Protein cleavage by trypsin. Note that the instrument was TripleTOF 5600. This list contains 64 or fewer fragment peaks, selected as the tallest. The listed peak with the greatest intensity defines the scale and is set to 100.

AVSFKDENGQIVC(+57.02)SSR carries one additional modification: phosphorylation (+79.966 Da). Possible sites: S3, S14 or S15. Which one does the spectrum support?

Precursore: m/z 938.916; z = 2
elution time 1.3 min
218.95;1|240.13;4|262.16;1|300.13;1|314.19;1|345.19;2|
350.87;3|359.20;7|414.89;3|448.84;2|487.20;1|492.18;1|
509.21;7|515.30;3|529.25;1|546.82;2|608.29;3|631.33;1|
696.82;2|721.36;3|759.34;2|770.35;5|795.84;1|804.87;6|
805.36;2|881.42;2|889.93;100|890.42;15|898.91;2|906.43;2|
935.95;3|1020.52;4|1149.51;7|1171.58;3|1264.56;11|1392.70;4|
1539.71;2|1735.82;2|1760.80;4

Modification site S3, peptide AVS(+79.97)FKDENGQIVC(+57.02)SSR. y4 at 509.21, y10 at 1149.51 and y11 at 1264.56: consistent with S3, not with S14. The assignment to S3 agrees with y4 at 509.21, y10 at 1149.51 and y11 at 1264.56, while the assignment to S15 does not.

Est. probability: 99%
What each peak is:
b3-H3PO4	240.13
internal-NGQ	300.13
y4-NH3	492.18
y4	509.21
b5-H3PO4	515.30
y12++	696.82
y6	721.36
b14-H3PO4++	759.34
y13++	770.35
y14-H3PO4++	804.87
precursor-H3PO4++	889.93
y8	906.43
y10	1149.51
b11-H3PO4	1171.58
y11	1264.56
y13	1539.71